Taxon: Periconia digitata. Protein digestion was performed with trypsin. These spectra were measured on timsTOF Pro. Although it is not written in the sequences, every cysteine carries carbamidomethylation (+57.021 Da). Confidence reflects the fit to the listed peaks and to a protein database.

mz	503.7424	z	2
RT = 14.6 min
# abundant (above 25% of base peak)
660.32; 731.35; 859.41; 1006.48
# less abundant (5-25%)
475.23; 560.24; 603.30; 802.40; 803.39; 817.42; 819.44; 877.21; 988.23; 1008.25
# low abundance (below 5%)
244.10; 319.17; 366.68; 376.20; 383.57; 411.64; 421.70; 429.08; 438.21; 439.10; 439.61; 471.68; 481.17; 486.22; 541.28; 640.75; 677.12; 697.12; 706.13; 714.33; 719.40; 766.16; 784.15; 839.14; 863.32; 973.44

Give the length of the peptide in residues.
10 residues long.

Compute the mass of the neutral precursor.
It comes to 1005.470 Da, via (m/z − 1.00728) × 2.

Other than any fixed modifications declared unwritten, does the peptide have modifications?
The answer is no.

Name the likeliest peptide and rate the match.
FGAAGQGGWR (near certain, 99%)

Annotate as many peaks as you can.
y9-NH3²⁺ (421.70); y4 (475.23); y5 (603.30); y6 (660.32); y7-NH3 (714.33); y7 (731.35); y8 (802.40); y9 (859.41); parent (1006.48)

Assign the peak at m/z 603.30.
Peak m/z 603.30 -> y5: the last 5 residues (QGGWR), charge 1+.

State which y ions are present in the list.
y4, y5, y6, y7, y8 and y9.

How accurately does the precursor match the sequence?
The calculated value is m/z 503.7463, and the resulting error is -7.8 ppm.